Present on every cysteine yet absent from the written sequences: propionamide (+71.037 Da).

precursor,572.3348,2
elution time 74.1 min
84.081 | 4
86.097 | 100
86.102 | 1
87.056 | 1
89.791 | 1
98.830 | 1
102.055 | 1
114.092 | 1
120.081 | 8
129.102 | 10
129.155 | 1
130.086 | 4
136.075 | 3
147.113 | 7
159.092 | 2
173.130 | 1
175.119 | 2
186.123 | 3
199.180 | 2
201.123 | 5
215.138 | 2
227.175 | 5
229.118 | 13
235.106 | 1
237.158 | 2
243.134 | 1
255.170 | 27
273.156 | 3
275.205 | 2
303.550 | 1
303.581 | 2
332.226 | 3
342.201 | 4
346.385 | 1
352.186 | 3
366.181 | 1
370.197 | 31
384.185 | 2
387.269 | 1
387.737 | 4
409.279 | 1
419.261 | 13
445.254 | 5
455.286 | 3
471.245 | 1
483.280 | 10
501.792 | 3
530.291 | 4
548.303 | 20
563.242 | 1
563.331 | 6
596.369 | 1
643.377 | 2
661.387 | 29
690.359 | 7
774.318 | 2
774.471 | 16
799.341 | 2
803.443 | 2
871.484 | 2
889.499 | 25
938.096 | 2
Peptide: (fo)-ILDLIESGKK (probable, 85%)
Modifications: formylation on the N-terminus | Chemical formula: C51H90N12O17 | Theoretical neutral mass: 1142.6547 Da | Precursor mass error: +0.3 ppm | Intensity explained: 88% | Cleavages seen: 9 of 9 | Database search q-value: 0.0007
Assignments: imm(K-NH3) = 84.081; imm(L/I) = 86.097; imm(E) = 102.055; a1 = 114.092; y1-H2O = 129.102; y1-NH3 = 130.086; y1 = 147.113; internal GK = 186.123; internal LD-CO = 201.123; internal IE-CO = 215.138; a2 = 227.175; internal LD = 229.118; b2-H2O = 237.158; internal IE = 243.134; b2 = 255.170; internal SGK = 273.156; y2 = 275.205; y3 = 332.226; a3 = 342.201; b3-H2O = 352.186; b3 = 370.197; y7 2+ = 387.737; y4 = 419.261; y8 2+ = 445.254; a4 = 455.286; internal DLIE = 471.245; b4 = 483.280; y9 2+ = 501.792; y5-H2O = 530.291; y5 = 548.303; p-H2O 2+ = 563.331; b5 = 596.369; y6-H2O = 643.377; y6 = 661.387; y7 = 774.471; y8-H2O = 871.484; y8 = 889.499

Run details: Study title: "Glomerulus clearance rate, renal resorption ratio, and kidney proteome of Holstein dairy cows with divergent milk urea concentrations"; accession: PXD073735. Sample: Bos taurus. Experimental condition: strain: German Holstein; material: kidney cortex and medulla; medium: total mixed ration, 15% crude protein. Cleaved with trypsin. The peptides were measured on Q Exactive HF.